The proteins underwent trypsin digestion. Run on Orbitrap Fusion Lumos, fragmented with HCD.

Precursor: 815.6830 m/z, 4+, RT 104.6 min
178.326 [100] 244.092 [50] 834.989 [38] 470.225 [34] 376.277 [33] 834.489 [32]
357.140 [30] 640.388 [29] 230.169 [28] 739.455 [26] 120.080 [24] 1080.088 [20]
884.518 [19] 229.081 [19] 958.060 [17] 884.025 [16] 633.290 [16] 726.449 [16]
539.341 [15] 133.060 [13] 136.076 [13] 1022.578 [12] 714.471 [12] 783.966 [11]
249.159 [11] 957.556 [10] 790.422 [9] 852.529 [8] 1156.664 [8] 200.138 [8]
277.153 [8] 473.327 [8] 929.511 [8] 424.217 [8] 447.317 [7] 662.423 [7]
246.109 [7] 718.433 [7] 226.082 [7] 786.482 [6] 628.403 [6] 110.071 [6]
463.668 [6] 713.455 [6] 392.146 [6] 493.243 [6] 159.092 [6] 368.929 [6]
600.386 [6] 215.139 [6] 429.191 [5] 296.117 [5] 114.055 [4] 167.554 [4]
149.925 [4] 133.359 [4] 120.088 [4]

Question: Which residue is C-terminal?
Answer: Lysine, i.e. K.

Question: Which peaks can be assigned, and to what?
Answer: y1 +K[TMT6plex] at 376.277 | y2 +Y at 539.341 | y3 +T at 640.388 | y4 +V at 739.455 | y5 +I at 852.529 | y7(2+) +NK[TMT6plex] at 662.423 | y8(2+) +Q at 726.449 | y9(2+) +D at 783.966 | y10(2+) +T at 834.489 | y11(2+) +V at 884.025 | y12(2+) +F at 957.556 | b1 +[Acetyl]-A at 114.055 | b2 +D at 229.081 | b3 +Q at 357.140 | b4 +L at 470.225 | b5 +Y at 633.290 | DQ internal at 244.092 | LY-28 internal at 249.159 | LY internal at 277.153 | DEF internal at 392.146 | QNK[TMT6plex]I internal at 713.455 | immonium F at 120.080 | immonium Y at 136.076 | intact tag at 230.169 | y10(2+) iso1 at 834.989 | y12(2+) iso1 at 958.060

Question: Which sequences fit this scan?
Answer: [Acetyl]-ADQLYLENIDEFVTDQNK[TMT6plex]IVTYK[TMT6plex]
P(correct): 0.99

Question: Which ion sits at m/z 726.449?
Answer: It is y8(2+) at m/z 726.449: the last 8 residues (QNKIVTYK), charge 2+.

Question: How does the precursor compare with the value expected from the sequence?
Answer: With a calculated m/z of 815.6839, the error comes to -1.1 ppm.